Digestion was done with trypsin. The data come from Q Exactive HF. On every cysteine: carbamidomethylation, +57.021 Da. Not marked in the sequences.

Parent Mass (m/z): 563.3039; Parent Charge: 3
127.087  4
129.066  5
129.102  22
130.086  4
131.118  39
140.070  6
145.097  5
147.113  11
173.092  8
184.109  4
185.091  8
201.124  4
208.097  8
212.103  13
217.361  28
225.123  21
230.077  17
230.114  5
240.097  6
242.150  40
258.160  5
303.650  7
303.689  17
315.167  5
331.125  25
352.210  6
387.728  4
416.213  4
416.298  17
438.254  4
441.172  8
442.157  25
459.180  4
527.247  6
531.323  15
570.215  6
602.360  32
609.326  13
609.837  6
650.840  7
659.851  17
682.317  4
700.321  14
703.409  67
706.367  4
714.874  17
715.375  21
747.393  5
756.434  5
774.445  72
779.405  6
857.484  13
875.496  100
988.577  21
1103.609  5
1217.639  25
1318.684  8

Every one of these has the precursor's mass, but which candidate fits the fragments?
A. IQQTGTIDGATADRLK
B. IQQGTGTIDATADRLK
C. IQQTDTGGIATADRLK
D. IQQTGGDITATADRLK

D: IQQTGGDITATADRLK.

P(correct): 99%
Assigned peaks: 147.113 y1; 416.298 y3; 531.323 y4; 602.360 y5; 703.409 y6; 352.210 y6++; 774.445 y7; 387.728 y7++; 875.496 y8; 438.254 y8++; 988.577 y9; 1103.609 y10; 1217.639 y12; 609.326 y12++; 1318.684 y13; 659.851 y13++; 242.150 b2; 700.321 b7; 129.102 y1-H2O; 130.086 y1-NH3; 756.434 y7-H2O; 857.484 y8-H2O; 650.840 y13-H2O++; 714.874 y14-H2O++; 715.375 y14-NH3++; 779.405 y15-NH3++; 225.123 b2-NH3; 682.317 b7-H2O; 145.097 int(TA-CO); 173.092 int(TA); 212.103 int(QT-H2O); 230.077 int(GGD); 230.114 int(QT); 331.125 int(TGGD)